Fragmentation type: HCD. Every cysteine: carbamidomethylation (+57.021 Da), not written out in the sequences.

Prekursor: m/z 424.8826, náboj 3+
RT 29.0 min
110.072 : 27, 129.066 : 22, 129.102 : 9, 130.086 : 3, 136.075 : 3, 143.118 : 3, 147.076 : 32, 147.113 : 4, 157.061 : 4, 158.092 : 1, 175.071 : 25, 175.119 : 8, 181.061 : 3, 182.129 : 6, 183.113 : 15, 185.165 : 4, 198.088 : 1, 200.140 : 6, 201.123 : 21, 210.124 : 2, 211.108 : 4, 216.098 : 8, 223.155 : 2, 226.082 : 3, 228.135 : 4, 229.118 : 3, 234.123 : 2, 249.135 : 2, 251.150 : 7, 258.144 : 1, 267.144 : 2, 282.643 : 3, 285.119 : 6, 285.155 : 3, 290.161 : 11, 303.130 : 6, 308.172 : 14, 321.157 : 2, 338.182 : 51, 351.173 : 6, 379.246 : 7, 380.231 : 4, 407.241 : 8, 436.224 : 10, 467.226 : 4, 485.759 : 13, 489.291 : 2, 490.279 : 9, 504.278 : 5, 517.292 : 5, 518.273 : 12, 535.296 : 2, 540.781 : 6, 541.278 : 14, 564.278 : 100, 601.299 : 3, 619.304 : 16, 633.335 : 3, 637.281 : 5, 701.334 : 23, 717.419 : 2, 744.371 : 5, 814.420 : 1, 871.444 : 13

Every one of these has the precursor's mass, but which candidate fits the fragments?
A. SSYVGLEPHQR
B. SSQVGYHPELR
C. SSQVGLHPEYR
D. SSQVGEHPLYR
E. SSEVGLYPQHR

The peptide is SSQVGLHPEYR (C).

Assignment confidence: secure
Peak annotations: 564.278 -> y4; 338.182 -> y2; 147.076 -> a2; 110.072 -> immonium H; 175.071 -> b2; 701.334 -> y5; 308.172 -> internal GLH; 541.278 -> y9-NH3^2+; 871.444 -> y7; 485.759 -> y8^2+; 436.224 -> y7^2+; 216.098 -> internal SQ; 407.241 -> internal VGLH; 175.119 -> y1; 251.150 -> internal LH; 200.140 -> internal QV-CO; 540.781 -> y9-H2O^2+; 303.130 -> b3; 351.173 -> y5^2+; 285.119 -> b3-H2O; 157.061 -> b2-H2O; 228.135 -> internal QV; 467.226 -> y3; 285.155 -> internal QVG; 136.075 -> immonium Y; 282.643 -> y4^2+; 321.157 -> y2-NH3; 223.155 -> internal LH-CO; 198.088 -> internal SQ-H2O; 814.420 -> y6; 158.092 -> y1-NH3